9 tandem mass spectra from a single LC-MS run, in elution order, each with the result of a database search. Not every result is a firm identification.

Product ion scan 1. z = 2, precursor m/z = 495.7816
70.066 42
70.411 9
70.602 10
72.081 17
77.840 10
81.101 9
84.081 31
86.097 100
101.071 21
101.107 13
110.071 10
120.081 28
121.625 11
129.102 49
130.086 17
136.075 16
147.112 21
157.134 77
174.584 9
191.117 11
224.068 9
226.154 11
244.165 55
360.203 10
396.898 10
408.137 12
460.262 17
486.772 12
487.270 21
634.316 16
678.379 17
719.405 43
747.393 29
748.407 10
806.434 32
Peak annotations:
70.066	immonium P
84.081	immonium K-17
86.097	immonium L/I
101.071	immonium Q
101.107	immonium K
129.102	y1-18
130.086	y1-17
147.112	y1
157.134	a2
226.154	y2-18
244.165	y2
460.262	y8^2+
486.772	precursor-18^2+
487.270	precursor-17^2+
634.316	b6
678.379	y6
719.405	a7
747.393	b7
806.434	y7
Candidate: ALQEGLLPK with a sodium ion in place of a proton (+21.982 Da); the site is not settled (90%)
Protein: Nephrocystin 3-like N-terminal domain-containing protein (ASPBRDRAFT_162737, A0A1L9U5M6)

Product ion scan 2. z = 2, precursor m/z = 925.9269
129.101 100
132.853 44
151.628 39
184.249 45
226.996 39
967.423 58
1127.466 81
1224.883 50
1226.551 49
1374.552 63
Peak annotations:
129.101	y1-18
967.423	y9
1127.466	y10
1226.551	y11
Candidate: SKGFGFVC(+57.02)FSSPDEASK as its M+1 isotope (60%); else none of these (40%)

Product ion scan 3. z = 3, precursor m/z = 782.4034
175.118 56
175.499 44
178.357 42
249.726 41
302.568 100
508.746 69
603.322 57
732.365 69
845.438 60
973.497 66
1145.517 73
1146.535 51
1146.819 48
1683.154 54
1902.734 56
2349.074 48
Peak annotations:
175.118	y1
508.746	b8^2+
603.322	y5
732.365	y6
845.438	y7
973.497	y8
1145.517	b9
Candidate: VREM(+15.99)EQQVEILQLENNLSR as its M+1 isotope (90%)
Protein: Cytoskeleton assembly control protein Sla2 (ASPBRDRAFT_61705, A0A1L9V320); Order not shown by the fragments: V1-V8, N15-S18

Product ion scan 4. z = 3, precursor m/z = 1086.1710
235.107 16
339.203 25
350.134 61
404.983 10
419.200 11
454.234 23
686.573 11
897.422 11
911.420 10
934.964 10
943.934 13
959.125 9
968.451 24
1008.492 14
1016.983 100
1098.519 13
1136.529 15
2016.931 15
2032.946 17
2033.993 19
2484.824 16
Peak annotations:
235.107	b2
339.203	internal-PLQ
350.134	b3
897.422	y8
911.420	y17-17^2+
968.451	y18^2+
1016.983	y19^2+
1098.519	y20^2+
2032.946	y19
Candidate: SFDAPLQDWYPPGHGDVFESLYNSGTLDK as its M+1 isotope (60%); else none of these (40%)

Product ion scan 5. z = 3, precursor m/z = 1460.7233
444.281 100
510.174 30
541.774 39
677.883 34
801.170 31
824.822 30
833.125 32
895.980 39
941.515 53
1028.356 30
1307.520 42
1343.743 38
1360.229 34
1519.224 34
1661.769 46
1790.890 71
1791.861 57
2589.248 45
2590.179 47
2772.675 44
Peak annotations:
444.281	y4
895.980	y17^2+
941.515	y9
1307.520	b11
1343.743	y13
1519.224	b26^2+
1661.769	b14
2590.179	b22
Candidate: ELREDEGAEYDQLIEIN(+0.98)LSELEPHVNGPFTPDLATPISK (25%); else ELREDEGAEYDQLIEINLSELEPHVN(+0.98)GPFTPDLATPISK (20%); else ELREDEGAEYDQLIEINLSELEPHVNGPFTPDLATPISK as its M+1 isotope (15%); else none of these (40%)
The extra dalton could be deamidation or an isotope peak.

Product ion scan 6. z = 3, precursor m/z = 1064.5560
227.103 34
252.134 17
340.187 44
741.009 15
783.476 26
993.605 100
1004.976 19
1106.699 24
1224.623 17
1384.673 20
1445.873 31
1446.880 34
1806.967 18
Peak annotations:
227.103	internal-PE
340.187	internal-PEL
783.476	y7
993.605	y9
1106.699	y10
1445.873	y13
1446.880	y13 isotope
Candidate: LGAGDQGIM(+15.99)FGYATDETPELLPLTVVLSHK as its M+3 isotope (60%); else none of these (40%)

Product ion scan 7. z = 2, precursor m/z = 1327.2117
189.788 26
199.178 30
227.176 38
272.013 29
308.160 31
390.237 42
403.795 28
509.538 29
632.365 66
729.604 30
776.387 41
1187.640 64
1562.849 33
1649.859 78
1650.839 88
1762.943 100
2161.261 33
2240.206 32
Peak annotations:
199.178	a2
227.176	b2
390.237	b3
632.365	y5
776.387	b7
1187.640	y10
1562.849	y13
1649.859	y14
1762.943	y15
Candidate: LIYVDDGILSFEVLEVVDDKTIR as its M+2 isotope (90%)
Protein: Pyruvate kinase (ASPBRDRAFT_29814, A0A1L9UMT3); Order not shown by the fragments: V4-G7, F11-V13, L14-D18, D19-R23

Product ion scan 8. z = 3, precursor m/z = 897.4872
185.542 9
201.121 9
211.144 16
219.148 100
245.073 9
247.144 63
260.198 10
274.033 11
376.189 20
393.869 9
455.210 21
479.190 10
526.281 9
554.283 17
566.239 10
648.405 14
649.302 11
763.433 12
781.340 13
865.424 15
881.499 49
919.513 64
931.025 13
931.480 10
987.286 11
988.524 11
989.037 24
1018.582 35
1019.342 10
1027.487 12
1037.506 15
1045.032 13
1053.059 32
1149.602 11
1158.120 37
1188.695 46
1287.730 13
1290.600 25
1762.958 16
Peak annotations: none
Candidate: not identified

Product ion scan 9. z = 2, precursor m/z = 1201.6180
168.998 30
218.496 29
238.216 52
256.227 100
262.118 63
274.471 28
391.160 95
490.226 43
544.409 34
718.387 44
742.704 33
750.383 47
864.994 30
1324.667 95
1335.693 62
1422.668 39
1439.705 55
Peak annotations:
262.118	b2
391.160	b3
490.226	b4
750.383	b6
1324.667	y11
1422.668	y12-17
1439.705	y12
Candidate: NFEVLFLVDPIDEYAFTQLK as its M+1 isotope (90%)
Protein: Histidine kinase/HSP90-like ATPase domain-containing protein (ASPBRDRAFT_131464, A0A1L9UCE4); Order not shown by the fragments: N1-F2, L5-F6, L7-V8, P10-K20

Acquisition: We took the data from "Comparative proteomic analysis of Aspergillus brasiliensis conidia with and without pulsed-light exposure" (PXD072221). Biological source: Aspergillus brasiliensis CBS 101740. Protein digestion was performed with trypsin. Spectra from Q Exactive HF.